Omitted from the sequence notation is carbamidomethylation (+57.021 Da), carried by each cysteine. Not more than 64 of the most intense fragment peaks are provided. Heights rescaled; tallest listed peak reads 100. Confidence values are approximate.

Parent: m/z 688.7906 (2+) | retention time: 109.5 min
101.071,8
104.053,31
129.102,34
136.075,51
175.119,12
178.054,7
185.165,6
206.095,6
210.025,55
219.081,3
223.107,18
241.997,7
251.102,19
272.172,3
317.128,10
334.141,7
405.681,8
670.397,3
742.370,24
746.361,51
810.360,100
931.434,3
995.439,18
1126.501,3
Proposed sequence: YSMGQPM(ox)MYPR 50%; YSMGQPMM(ox)YPR 45%
Protein: Citrate synthase (gltA, Q88FA4) | Species: Pseudomonas putida | Observed mass: 1375.567 Da
Matched peaks (best match):
101.071,8 "imm(Q)"
104.053,31 "imm(M)"
129.102,34 "unknown"
136.075,51 "imm(Y)"
175.119,12 "y1"
178.054,7 "unknown"
185.165,6 "unknown"
206.095,6 "unknown"
210.025,55 "unknown"
219.081,3 "internal-SM"
223.107,18 "a2"
241.997,7 "unknown"
251.102,19 "b2"
272.172,3 "y2"
317.128,10 "internal-MGQ"
334.141,7 "unknown"
405.681,8 "y6^2"
670.397,3 "unknown"
742.370,24 "unknown"
746.361,51 "y6-64"
810.360,100 "y6"
931.434,3 "unknown"
995.439,18 "y8"
1126.501,3 "unknown"

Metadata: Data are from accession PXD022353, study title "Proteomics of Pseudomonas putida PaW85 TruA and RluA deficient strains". Organism of origin: Pseudomonas putida KT2440. Sample conditions: strain: PaW85 (KT2440 isogenic); material: whole cells; genotype: wild type; medium: M9 glucose + casamino acids; time: mid-log phase. The peptides come from proteins digested with trypsin. The spectra were recorded on LTQ Orbitrap XL.